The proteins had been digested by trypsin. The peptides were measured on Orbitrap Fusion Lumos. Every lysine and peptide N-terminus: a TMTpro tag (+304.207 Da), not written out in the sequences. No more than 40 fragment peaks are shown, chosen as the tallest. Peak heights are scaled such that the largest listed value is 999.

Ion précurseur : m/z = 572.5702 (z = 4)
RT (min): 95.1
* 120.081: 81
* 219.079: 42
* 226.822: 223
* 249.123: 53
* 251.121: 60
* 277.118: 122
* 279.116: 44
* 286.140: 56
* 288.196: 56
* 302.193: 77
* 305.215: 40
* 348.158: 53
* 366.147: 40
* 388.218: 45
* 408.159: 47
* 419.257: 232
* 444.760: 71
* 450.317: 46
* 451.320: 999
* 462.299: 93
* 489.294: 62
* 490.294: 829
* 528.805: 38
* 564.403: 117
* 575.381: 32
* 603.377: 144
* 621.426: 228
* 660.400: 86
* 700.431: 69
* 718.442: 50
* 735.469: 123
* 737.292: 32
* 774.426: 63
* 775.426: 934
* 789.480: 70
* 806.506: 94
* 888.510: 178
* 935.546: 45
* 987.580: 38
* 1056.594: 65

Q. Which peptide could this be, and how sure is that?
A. NAIGDIVSMFEANGLK
ID confidence: 0.99

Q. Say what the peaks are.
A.
* 451.32 = y1 +K
* 564.40 = y2 +L
* 621.43 = y3 +G
* 735.47 = y4 +N
* 806.51 = y5 +A
* 935.55 = y6 +E
* 419.26 = b1 +N
* 490.29 = b2 +A
* 603.38 = b3 +I
* 660.40 = b4 +G
* 775.43 = b5 +D
* 888.51 = b6 +I
* 987.58 = b7 +V
* 718.44 = y4-NH3
* 789.48 = y5-NH3
* 1056.59 = b8-H2O
* 462.30 = a2
* 575.38 = a3
* 219.08 = SM internal
* 249.12 = FE-CO internal
* 251.12 = MF-CO internal
* 277.12 = FE internal
* 279.12 = MF internal
* 286.14 = IGD internal
* 348.16 = FEA internal
* 366.15 = SMF internal
* 408.16 = MFE internal
* 120.08 = F immonium
* 305.22 = intact tag

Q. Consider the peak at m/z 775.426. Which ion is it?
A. The m/z 775.426 peak is b5, meaning the first 5 residues (NAIGD), charge 1+.

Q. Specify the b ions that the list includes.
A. b1, b2, b3, b4, b5, b6 and b7.

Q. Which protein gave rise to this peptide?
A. Nucleoside diphosphate kinase (ndk, Q6MGU4), residues 18 to 33.